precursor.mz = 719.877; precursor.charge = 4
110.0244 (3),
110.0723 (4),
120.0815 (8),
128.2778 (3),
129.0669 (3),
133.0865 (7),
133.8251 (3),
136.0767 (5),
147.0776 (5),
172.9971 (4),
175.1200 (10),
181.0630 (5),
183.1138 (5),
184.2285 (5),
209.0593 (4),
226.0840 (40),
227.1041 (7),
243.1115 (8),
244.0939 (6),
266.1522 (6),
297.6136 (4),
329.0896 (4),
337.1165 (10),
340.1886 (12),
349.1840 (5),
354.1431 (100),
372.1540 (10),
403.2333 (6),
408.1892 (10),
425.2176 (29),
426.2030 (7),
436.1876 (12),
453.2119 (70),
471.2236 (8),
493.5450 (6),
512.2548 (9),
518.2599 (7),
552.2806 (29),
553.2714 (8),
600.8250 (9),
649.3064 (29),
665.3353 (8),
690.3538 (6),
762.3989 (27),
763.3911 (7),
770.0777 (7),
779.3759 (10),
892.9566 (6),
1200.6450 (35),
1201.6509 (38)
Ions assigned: y1 (175.1200), y3 (349.1840), y4 (512.2548), y5 (649.3064), y6 (762.3989), y10 (1200.6450), y10++ (600.8250), b2 (244.0939), b3 (372.1540), b4 (471.2236), b2-H2O (226.0840), b3-H2O (354.1431), b4-H2O (453.2119), b5-H2O (552.2806), b5-NH3 (553.2714), internal PE (227.1041), internal NQ (243.1115), internal PEL (340.1886), immonium H (110.0723), immonium F (120.0815), immonium Y (136.0767), y10 isotope (1201.6509)
Top candidate: ENQVVLGQHSGPFPSVPELVLHYSSR (0.90)
Calculated monoisotopic mass: 2875.4617 Da | Matched intensity: 71% | Bond coverage: 9 of 25 | Protein: SH2 domain-containing adapter protein D (SHD, Q96IW2) | Location: 294-319 | Species: Homo sapiens

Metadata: The origin of the sample is Homo sapiens. Protease for the digest: trypsin. The fragments were produced by HCD.